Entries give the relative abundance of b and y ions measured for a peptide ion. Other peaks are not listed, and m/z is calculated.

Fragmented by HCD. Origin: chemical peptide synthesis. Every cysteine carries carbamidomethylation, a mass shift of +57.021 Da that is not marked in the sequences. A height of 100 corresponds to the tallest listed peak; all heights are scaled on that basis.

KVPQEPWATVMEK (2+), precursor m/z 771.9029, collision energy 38
147.113  41 "y1"
228.171  13 "b2"
276.155  23 "y2"
407.196  44 "y3"
481.244  5 "y8²⁺"
506.264  26 "y4"
607.312  31 "y5"
634.329  15 "b11²⁺"
658.321  5 "y11²⁺"
678.349  31 "y6"
864.428  21 "y7"
961.481  100 "y8"
1090.524  28 "y9"
1315.635  21 "y11"

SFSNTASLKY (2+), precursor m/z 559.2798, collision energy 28
182.081  26 "y1"
235.108  42 "b2"
310.176  22 "y2"
322.140  8 "b3"
423.260  5 "y3"
442.230  2 "y8²⁺"
510.292  13 "y4"
515.764  2 "y9²⁺"
537.230  2 "b5"
581.329  15 "y5"
608.267  2 "b6"
682.377  17 "y6"
796.420  21 "y7"
808.384  2 "b8"
883.452  100 "y8"
936.479  6 "b9"
1030.520  2 "y9"

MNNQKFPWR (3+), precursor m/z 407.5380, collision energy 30
175.119  18 "y1"
229.629  13 "y3²⁺"
246.091  6 "b2"
303.163  2 "y4²⁺"
360.134  2 "b3"
361.198  13 "y2"
367.211  2 "y5²⁺"
458.251  100 "y3"
488.192  3 "b4"
488.262  4 "y7²⁺"
545.283  12 "y8²⁺"
605.319  46 "y4"
616.287  2 "b5"
733.414  19 "y5"
861.473  6 "y6"

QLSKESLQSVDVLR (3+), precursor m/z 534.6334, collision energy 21
175.119  2 "y1"
242.150  9 "b2"
288.203  8 "y2"
301.187  12 "y5²⁺"
344.703  8 "y6²⁺"
387.271  13 "y3"
393.721  4 "b7²⁺"
408.732  21 "y7²⁺"
457.751  15 "b8²⁺"
465.274  2 "y8²⁺"
501.267  3 "b9²⁺"
502.298  83 "y4"
550.801  3 "b10²⁺"
601.367  23 "y5"
608.314  3 "b11²⁺"
637.359  3 "y11²⁺"
673.352  8 "b6"
680.875  53 "y12²⁺"
688.399  100 "y6"
737.417  10 "y13²⁺"
786.436  9 "b7"
816.457  17 "y7"
914.494  2 "b8"

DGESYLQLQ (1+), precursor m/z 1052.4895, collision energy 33
147.076  100 "y1"
173.056  17 "b2"
260.160  83 "y2"
302.098  75 "b3"
388.219  19 "y3"
389.130  56 "b4"
501.303  8 "y4"
552.194  79 "b5"
665.278  49 "b6"
793.336  35 "b7"
906.420  16 "b8"

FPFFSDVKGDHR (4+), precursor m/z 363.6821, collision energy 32
156.593  4 "y2²⁺"
175.119  21 "y1"
237.801  11 "y6³⁺"
242.617  7 "y4²⁺"
245.128  24 "b2"
306.664  24 "y5²⁺"
312.178  100 "y2"
356.198  11 "y6²⁺"
392.197  8 "b3"
413.712  3 "y7²⁺"
427.205  3 "y3"
457.228  10 "y8²⁺"
484.226  40 "y4"
530.762  6 "y9²⁺"
604.296  2 "y10²⁺"
612.321  18 "y5"
711.390  5 "y6"
826.417  3 "y7"
913.449  5 "y8"

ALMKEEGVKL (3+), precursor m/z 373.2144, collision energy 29
132.102  19 "y1"
185.128  28 "b2"
260.197  61 "y2"
359.265  4 "y3"
401.737  40 "y7²⁺"
416.287  19 "y4"
467.257  100 "y8²⁺"
523.799  18 "y9²⁺"
545.329  19 "y5"
674.372  70 "y6"
802.467  61 "y7"
933.507  9 "y8"

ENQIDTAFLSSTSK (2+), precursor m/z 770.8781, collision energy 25
147.113  1 "y1"
234.145  4 "y2"
244.093  9 "b2"
335.193  5 "y3"
372.151  31 "b3"
422.225  10 "y4"
485.235  10 "b4"
509.257  27 "y5"
600.262  2 "b5"
622.341  21 "y6"
649.335  7 "y12²⁺"
701.310  2 "b6"
706.357  2 "y13²⁺"
769.409  36 "y7"
772.347  3 "b7"
840.446  25 "y8"
919.416  2 "b8"
941.494  30 "y9"
1032.500  2 "b9"
1056.521  100 "y10"
1169.605  42 "y11"
1297.663  9 "y12"

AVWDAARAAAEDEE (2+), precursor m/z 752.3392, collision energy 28
148.060  69 "y1"
171.113  48 "b2"
277.103  30 "y2"
357.192  15 "b3"
392.130  44 "y3"
421.219  4 "b8²⁺"
456.738  6 "b9²⁺"
472.219  18 "b4"
492.257  6 "b10²⁺"
521.173  16 "y4"
543.256  13 "b5"
556.778  5 "b11²⁺"
592.210  28 "y5"
614.293  18 "b6"
663.247  7 "y6"
667.286  22 "y12²⁺"
678.813  3 "b13²⁺"
734.284  6 "y7"
770.394  30 "b7"
841.432  29 "b8"
890.385  22 "y8"
912.469  100 "b9"
961.422  35 "y9"
983.506  72 "b10"
1032.459  33 "y10"
1112.548  77 "b11"
1147.486  45 "y11"
1227.575  54 "b12"
1333.566  45 "y12"
1356.618  23 "b13"

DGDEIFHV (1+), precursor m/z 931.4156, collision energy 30
255.145  100 "y2"
288.083  15 "b3"
402.214  47 "y3"
417.125  37 "b4"
515.298  8 "y4"
530.209  19 "b5"
644.340  7 "y5"
677.278  8 "b6"
814.337  23 "b7"
816.389  5 "y7"

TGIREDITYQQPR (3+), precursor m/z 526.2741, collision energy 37
159.076  4 "b2"
175.119  13 "y1"
272.172  29 "y2"
336.669  9 "b6²⁺"
346.180  1 "y5²⁺"
400.230  26 "y3"
428.262  3 "b4"
443.735  4 "b8²⁺"
528.289  67 "y4"
557.304  3 "b5"
653.331  2 "y10²⁺"
672.331  100 "b6"
691.352  58 "y5"
709.873  5 "y11²⁺"
738.384  7 "y12²⁺"
785.415  27 "b7"
792.400  27 "y6"
886.463  17 "b8"
905.484  2 "y7"
1049.526  3 "b9"
1149.553  1 "y9"